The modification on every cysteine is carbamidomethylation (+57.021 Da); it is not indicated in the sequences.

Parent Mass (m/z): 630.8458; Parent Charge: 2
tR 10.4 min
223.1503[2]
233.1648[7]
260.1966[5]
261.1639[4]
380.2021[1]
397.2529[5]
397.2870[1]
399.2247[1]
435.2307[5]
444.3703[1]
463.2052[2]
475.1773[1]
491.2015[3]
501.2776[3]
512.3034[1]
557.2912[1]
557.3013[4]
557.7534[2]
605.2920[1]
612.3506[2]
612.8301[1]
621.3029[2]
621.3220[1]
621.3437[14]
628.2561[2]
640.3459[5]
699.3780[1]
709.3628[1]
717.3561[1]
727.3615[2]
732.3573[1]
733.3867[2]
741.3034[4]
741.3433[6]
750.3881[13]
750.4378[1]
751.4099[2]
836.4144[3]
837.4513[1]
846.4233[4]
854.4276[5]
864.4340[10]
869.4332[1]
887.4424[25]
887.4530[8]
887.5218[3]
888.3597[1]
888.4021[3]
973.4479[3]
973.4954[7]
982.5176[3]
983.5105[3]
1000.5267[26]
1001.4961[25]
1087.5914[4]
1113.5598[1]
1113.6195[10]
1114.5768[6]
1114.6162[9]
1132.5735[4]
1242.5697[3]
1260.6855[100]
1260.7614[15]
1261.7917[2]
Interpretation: FLLHESHHIK
How sure: 99%
Mods: none; Chemical formula: C59H89N17O14; Precursor mass error: -0.4 ppm; Intensity explained: 70%; Bonds covered: 8 of 9; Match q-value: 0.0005; Observed mass: 1259.677 Da; Order not shown by the fragments: S6-H7
Ions assigned:
m/z 260.1966: y2 +IK
m/z 397.2529: y3 +H
m/z 621.3437: y5 +SH
m/z 750.3881: y6 +E
m/z 887.4530: y7 +H
m/z 1000.5267: y8 +L
m/z 1113.6195: y9 +L
m/z 557.3013: y9^2
m/z 261.1639: b2 +FL
m/z 640.3459: b5 +LHE
m/z 864.4340: b7 +SH
m/z 1001.4961: b8 +H
m/z 1114.5768: b9 +I
m/z 869.4332: y7-H2O
m/z 435.2307: y7-H2O^2
m/z 982.5176: y8-H2O
m/z 983.5105: y8-NH3
m/z 709.3628: b6-H2O
m/z 846.4233: b7-H2O
m/z 233.1648: a2
m/z 612.3506: a5
m/z 973.4954: a8
m/z 1260.6855: prec
m/z 491.2015: HESH internal
m/z 1114.6162: y9 iso1

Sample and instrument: Protease used: trypsin. Fragment spectra were generated by CID and measured on autoflex.